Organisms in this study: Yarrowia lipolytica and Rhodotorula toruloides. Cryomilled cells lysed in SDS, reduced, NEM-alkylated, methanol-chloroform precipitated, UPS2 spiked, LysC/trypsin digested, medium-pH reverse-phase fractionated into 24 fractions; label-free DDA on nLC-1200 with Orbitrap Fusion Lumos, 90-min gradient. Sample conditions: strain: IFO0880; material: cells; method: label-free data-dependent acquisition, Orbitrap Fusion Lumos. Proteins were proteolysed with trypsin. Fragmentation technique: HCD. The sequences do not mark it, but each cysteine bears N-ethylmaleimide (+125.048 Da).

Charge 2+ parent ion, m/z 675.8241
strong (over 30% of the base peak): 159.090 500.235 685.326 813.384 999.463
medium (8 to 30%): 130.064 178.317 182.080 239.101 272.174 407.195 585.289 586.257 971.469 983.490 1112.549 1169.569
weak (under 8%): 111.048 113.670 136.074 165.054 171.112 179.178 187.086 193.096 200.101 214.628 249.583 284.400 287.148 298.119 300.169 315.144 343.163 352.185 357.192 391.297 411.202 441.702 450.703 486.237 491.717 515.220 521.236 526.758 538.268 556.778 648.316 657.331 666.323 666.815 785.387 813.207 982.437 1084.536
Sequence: NRDEAVQWLGY, 0.99
Formula: C60H87N17O19; Theoretical neutral mass: 1349.6364 Da; Intensity explained: 84%; Measured neutral mass: 1349.634 Da; Peptide ends: one end was not made by the enzyme
Marked peaks:
- 182.080: y1+ +Y
- 239.101: y2+ +G
- 352.185: y3+ +L
- 538.268: y4+ +W
- 666.323: y5+ +Q
- 515.220: b4+
- 586.257: b5+ +A
- 685.326: b6+ +V
- 343.163: b6++
- 813.384: b7+ +Q
- 407.195: b7++
- 999.463: b8+ +W
- 500.235: b8++
- 1112.549: b9+ +L
- 556.778: b9++
- 1169.569: b10+ +G
- 585.289: b10++
- 982.437: b8-NH3+
- 491.717: b8-NH3++
- 657.331: a6+
- 785.387: a7+
- 971.469: a8+
- 666.815: precursor-H2O++
- 171.112: int(AV)
- 272.174: int(WL-CO)
- 287.148: int(QW-CO)
- 300.169: int(WL)
- 315.144: int(QW)
- 357.192: int(WLG)
- 136.074: imm. Y
- 159.090: imm. W